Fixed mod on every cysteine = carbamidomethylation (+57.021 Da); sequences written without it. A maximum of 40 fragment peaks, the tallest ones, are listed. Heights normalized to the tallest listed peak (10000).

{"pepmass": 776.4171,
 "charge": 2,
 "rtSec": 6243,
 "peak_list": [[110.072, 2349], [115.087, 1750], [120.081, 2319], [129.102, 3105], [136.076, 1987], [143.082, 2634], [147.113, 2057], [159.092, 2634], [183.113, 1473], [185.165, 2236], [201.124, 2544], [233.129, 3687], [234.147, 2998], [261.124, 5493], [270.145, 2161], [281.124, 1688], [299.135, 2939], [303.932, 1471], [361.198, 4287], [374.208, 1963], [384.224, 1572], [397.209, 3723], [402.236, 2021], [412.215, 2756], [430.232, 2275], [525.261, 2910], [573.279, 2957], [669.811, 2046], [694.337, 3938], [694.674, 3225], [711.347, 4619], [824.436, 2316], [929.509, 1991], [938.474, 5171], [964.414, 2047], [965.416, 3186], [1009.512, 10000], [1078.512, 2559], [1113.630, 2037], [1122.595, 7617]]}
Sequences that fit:
#1 AASSLLANLWQYSK (good)
Chemical formula: C71H110N18O21
Bonds covered: 9 of 13
Protein match: Plakophilin-3 (Pkp3, Q9QY23)
Precursor neutral mass: 1550.820 Da
What each peak is:
* 1009.512 = y_8
* 1122.595 = y_9
* 938.474 = y_7
* 711.347 = y_5
* 397.209 = y_3
* 129.102 = y_1-H2O
* 234.147 = y_2
* 299.135 = b_4-H2O
* 143.082 = b_2
* 159.092 = imm(W)
* 201.124 = int SL
* 824.436 = y_6
* 430.232 = b_5
* 147.113 = y_1
* 402.236 = a_5
* 136.076 = imm(Y)
* 115.087 = a_2
* 183.113 = int SL-H2O

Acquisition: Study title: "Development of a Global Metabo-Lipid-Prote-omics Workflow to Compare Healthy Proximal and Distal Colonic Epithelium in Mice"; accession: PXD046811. Source organism: Mus musculus. The sample: genotype: wild type; health: healthy. Proteins were cut into peptides with trypsin. MS/MS on Q Exactive HF-X, fragmentation by HCD.